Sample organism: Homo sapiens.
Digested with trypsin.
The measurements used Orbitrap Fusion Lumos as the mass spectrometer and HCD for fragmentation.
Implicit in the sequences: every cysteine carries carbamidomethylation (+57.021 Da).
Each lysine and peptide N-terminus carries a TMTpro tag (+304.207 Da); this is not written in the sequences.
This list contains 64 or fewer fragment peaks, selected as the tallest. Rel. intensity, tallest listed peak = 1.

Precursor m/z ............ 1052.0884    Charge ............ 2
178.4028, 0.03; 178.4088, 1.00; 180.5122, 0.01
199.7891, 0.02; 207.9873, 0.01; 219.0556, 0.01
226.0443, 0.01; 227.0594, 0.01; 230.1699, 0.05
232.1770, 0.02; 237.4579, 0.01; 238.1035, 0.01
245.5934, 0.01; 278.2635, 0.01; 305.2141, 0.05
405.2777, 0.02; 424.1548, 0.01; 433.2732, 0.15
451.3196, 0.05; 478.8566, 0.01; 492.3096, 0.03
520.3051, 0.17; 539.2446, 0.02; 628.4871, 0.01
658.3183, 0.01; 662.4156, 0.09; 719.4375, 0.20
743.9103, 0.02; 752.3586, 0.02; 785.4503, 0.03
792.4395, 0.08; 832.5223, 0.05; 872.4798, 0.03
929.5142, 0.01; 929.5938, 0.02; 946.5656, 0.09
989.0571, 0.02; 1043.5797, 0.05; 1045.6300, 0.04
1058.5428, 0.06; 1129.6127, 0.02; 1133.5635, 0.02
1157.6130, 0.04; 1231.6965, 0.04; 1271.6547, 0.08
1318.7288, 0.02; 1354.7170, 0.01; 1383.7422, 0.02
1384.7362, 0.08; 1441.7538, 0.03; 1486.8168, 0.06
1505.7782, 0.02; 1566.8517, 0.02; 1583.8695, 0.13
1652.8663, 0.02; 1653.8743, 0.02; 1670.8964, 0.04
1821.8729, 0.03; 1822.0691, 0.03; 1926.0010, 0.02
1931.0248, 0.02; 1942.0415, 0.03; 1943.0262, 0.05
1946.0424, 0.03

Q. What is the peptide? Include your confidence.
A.
  QSPPASGEVNLGPNK | 0.99

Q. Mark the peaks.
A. 719.4375 = y4, 520.3051 = b2, 433.2732 = b1, 1583.8695 = y13, 946.5656 = y6, 662.4156 = y3, 792.4395 = y13 2+, 1271.6547 = b10, 1384.7362 = b11, 1058.5428 = b8, 1486.8168 = y12, 305.2141 = cleaved tag, 832.5223 = y5, 1043.5797 = precursor-NH3 2+, 451.3196 = y1, 1670.8964 = y14, 1157.6130 = b9, 1231.6965 = y9, 1045.6300 = y7, 1441.7538 = b12, 872.4798 = b6, 492.3096 = a2, 785.4503 = b5, 1653.8743 = y14-NH3, 1566.8517 = y13-NH3, 405.2777 = a1, 1652.8663 = b14, 1129.6127 = a9, 743.9103 = y12 2+, 1318.7288 = y10, 539.2446 = internal-PPASGE

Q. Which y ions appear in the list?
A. y1, y3, y4, y5, y6, y7, y9, y10, y12, y13 and y14.

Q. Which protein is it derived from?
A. RILP-like protein 2 (RILPL2, Q969X0), residues 106 to 120.